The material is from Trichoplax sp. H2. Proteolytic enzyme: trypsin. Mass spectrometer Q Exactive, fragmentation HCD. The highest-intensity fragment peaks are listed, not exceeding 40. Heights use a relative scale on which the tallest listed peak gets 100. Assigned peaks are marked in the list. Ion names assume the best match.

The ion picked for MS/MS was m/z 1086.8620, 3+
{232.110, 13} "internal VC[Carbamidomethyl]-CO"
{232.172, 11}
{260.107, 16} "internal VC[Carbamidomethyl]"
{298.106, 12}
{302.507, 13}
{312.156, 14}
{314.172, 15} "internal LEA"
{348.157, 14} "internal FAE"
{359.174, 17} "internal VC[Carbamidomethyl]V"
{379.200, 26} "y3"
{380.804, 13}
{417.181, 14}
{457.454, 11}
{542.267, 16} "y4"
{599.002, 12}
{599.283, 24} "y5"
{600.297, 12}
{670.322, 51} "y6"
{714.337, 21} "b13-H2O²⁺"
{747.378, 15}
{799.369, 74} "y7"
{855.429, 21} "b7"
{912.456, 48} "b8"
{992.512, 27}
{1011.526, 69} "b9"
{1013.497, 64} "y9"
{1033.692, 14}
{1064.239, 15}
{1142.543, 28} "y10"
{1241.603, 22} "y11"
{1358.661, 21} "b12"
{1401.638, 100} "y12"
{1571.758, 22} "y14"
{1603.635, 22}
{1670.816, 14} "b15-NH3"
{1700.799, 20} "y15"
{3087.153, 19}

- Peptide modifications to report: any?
  Yes. Reportable: carbamidomethylation on C18.

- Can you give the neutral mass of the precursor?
  It comes to 3257.564 Da, via (m/z − 1.00728) × 3.

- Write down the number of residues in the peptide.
  29 residues.

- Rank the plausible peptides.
  LDNNRELGVFAESLEAVC[Carbamidomethyl]VETIEAGYMTK
Confidence: 0.99

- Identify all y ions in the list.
  y3, y4, y5, y6, y7, y9, y10, y11, y12, y14 and y15.

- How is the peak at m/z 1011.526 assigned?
  The peak at m/z 1011.526 is the ion b9, which here means the first 9 residues (LDNNRELGV), charge 1+.

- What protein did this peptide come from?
  Isocitrate dehydrogenase [NADP] (TRIADDRAFT_35221, B3RKG9, Trichoplax adhaerens), residues 329 to 357.

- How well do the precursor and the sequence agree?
  The calculated m/z equals 1086.8601; accordingly, the error equals +1.8 ppm.